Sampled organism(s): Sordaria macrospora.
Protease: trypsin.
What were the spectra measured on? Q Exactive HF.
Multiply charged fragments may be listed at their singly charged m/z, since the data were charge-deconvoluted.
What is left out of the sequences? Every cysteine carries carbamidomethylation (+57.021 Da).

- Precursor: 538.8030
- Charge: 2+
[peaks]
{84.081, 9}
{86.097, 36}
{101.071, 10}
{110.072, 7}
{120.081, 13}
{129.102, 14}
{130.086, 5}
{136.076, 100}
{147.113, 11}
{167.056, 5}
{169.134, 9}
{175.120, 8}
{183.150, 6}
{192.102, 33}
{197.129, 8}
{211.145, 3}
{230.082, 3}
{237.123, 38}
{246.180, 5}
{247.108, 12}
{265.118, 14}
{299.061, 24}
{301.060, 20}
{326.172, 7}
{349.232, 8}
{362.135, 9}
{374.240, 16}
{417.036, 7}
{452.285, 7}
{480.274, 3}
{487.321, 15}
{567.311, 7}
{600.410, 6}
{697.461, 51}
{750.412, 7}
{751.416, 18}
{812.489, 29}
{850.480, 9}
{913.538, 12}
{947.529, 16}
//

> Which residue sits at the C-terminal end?
Lysine (K).

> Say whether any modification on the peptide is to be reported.
No, none.

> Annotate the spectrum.
mz,ion
147.113,y1 +K
246.180,y2 +V
374.240,y4 +GA
487.321,y5 +L
600.410,y6 +L
697.461,y7 +P
349.232,y7^2
812.489,y8 +D
913.538,y9 +T
265.118,b2 +YT
129.102,y1-18
130.086,y1-17
247.108,b2-18
362.135,b3-18
237.123,a2
183.150,internal-PL-28
211.145,internal-PL
326.172,internal-DPL
452.285,internal-PLLGA
84.081,K-17 immonium
86.097,L/I immonium
136.076,Y immonium

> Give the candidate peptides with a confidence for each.
YTDPLLGAVK 0.99